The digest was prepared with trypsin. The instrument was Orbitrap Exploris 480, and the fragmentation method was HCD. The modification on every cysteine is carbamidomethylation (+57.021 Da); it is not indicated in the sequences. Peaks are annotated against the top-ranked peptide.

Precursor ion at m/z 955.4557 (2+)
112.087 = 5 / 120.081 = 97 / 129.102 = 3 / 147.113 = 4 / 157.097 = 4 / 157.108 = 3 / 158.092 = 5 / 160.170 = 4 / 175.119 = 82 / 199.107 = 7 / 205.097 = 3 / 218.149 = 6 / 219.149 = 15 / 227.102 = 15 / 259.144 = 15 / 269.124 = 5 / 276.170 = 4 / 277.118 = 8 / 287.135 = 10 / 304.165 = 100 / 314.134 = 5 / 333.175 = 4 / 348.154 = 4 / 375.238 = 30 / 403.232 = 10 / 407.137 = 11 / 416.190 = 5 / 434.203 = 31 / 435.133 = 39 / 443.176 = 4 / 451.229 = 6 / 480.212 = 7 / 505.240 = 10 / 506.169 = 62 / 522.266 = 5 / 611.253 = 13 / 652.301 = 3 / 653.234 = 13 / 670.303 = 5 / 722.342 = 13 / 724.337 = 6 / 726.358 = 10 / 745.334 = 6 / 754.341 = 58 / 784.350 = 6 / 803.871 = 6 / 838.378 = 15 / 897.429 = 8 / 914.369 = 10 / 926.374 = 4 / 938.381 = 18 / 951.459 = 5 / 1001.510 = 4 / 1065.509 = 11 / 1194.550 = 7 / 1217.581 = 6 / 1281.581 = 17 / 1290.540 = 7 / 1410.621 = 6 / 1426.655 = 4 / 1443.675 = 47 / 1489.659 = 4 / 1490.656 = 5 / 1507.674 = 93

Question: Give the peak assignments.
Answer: imm(F) (120.081), a2 (129.102), y1 (147.113), b2 (157.097), int. PE-28 (199.107), int. GF (205.097), y2 (218.149), int. PE (227.102), a3 (276.170), b3 (304.165), int. PES (314.134), y3 (333.175), a4 (375.238), b4 (403.232), int. PESE (443.176), y4 (480.212), y5 (611.253), int. PESENL (670.303), y13-64(2+) (722.342), y6 (724.337), y13-18(2+) (745.334), y13(2+) (754.341), y14(2+) (803.871), y7 (838.378), y8 (951.459), y9-64 (1001.510), y9 (1065.509), y10 (1194.550), y11-64 (1217.581), y11 (1281.581), y12 (1410.621), y13-64 (1443.675), y13-18 (1489.659), y13-17 (1490.656), y13 (1507.674)

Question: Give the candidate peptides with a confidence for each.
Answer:
1. VGFVPESENLNIMM(ox)DAK | near certain